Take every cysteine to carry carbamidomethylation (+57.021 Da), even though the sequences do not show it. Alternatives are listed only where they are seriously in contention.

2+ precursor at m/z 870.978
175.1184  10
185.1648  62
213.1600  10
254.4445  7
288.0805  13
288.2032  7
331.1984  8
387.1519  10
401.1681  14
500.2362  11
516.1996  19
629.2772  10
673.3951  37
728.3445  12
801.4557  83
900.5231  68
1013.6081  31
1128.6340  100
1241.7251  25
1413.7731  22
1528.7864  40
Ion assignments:
| m/z | ion |
|---|---|
| 175.1184 | y1 +R |
| 288.2032 | y2 +L |
| 673.3951 | y6 |
| 801.4557 | y7 +Q |
| 900.5231 | y8 +V |
| 1013.6081 | y9 +L |
| 1128.6340 | y10 +D |
| 1241.7251 | y11 +I |
| 1413.7731 | y13 +GD |
| 1528.7864 | y14 +D |
| 213.1600 | b2 +LV |
| 500.2362 | b5 +DGD |
| 728.3445 | b7 +ID |
| 185.1648 | a2 |
| 288.0805 | internal DGD |
| 387.1519 | internal VDGD |
| 401.1681 | internal DGDI |
Likeliest peptide: LVDGDIDLVQSNAILR [confident, 99%]
Mods: none
Bonds covered: 10 of 15
Protein's organism: Chlamydomonas reinhardtii
Neutral mass: 1739.941 Da

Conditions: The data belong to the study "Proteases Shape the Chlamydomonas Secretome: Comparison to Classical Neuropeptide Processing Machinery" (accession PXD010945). Material from Chlamydomonas reinhardtii was analysed. Conditions of this sample: material: soluble secretome of mating gametes; extract: SDS-PAGE gel slice, tryptic digest. The sample was digested using trypsin. The data come from Orbitrap Fusion.